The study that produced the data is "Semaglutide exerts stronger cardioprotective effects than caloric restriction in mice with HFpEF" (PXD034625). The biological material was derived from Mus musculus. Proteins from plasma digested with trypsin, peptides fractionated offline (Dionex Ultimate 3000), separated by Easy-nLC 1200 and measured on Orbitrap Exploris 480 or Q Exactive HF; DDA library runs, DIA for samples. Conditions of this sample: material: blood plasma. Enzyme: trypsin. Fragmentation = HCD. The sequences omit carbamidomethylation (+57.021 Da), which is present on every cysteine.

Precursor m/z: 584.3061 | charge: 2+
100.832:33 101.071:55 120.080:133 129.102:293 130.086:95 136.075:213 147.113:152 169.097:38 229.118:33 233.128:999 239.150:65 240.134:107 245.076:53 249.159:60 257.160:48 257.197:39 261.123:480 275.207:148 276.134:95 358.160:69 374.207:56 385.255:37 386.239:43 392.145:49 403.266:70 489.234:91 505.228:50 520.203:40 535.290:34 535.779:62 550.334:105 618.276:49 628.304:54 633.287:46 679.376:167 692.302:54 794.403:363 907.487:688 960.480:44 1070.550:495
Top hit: PYLDEFQKK
Confidence in the match: 99%
PTMs: none; Elemental formula: C55H82N12O16; Intensity explained: 91%; Cleavage: one end was not made by the enzyme; Order not fixed by the main ion series: none
Interpreted peaks:
100.832 33 n/a
101.071 55 Q immonium
120.080 133 F immonium
129.102 293 y1-H2O+
130.086 95 y1-NH3+
136.075 213 Y immonium
147.113 152 y1+
169.097 38 n/a
229.118 33 internal LD
233.128 999 a2+
239.150 65 n/a
240.134 107 n/a
245.076 53 internal DE
249.159 60 n/a
257.160 48 internal QK
257.197 39 y2-H2O+
261.123 480 b2+
275.207 148 y2+
276.134 95 internal FQ
358.160 69 internal LDE
374.207 56 b3+
385.255 37 y3-H2O+
386.239 43 y3-NH3+
392.145 49 internal DEF
403.266 70 y3+
489.234 91 b4+
505.228 50 internal LDEF
520.203 40 internal DEFQ
535.290 34 n/a
535.779 62 y8++
550.334 105 y4+
618.276 49 b5+
628.304 54 n/a
633.287 46 n/a
679.376 167 y5+
692.302 54 n/a
794.403 363 y6+
907.487 688 y7+
960.480 44 n/a
1070.550 495 y8+